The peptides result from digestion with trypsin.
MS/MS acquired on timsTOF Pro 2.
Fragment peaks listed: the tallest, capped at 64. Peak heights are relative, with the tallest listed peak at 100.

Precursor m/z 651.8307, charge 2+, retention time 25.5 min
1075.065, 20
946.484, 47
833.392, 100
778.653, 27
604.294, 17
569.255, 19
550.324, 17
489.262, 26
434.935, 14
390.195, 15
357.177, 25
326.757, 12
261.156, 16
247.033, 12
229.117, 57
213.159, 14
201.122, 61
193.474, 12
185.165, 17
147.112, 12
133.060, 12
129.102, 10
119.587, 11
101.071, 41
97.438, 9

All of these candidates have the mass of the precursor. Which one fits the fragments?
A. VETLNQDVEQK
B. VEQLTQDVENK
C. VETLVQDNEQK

Best fit: B

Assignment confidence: 99%
Identified fragments:
y7: 833.39
a2: 201.12
b2: 229.12
y8: 946.48
Imm-Q: 101.07
y4: 489.26
b3: 357.18
y5: 604.29
y2: 261.16
y3: 390.20
y1: 147.11
y1-H2O: 129.10